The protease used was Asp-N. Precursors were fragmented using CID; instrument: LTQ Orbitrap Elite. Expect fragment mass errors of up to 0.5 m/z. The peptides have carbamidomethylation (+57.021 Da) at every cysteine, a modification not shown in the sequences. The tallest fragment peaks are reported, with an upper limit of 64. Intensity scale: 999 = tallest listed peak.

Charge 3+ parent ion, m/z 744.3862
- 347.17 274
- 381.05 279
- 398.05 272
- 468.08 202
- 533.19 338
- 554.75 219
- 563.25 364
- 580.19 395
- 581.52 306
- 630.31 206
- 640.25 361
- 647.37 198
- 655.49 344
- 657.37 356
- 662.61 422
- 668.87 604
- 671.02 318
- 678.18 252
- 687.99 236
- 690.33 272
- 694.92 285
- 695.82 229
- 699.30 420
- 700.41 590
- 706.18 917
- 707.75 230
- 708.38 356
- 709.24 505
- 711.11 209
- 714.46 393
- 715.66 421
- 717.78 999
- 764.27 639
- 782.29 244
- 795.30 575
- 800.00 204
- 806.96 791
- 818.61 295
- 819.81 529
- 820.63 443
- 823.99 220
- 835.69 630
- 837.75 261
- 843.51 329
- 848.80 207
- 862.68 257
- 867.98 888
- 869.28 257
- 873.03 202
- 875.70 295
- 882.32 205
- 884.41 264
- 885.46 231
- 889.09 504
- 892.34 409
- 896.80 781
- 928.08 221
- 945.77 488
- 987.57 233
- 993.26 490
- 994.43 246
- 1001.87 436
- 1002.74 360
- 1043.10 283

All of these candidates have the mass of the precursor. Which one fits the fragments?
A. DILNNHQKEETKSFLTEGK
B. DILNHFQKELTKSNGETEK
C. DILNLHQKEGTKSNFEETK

B

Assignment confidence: 0.90
Interpreted peaks: y5 or b9^2 563.25, y18^3 706.18, y7 764.27, y14^2 819.81, y8 892.34, b16^2 928.08, y16^2 945.77, y9 993.26, y9 isotope 994.43, y17^2 1001.87, b18^2 1043.10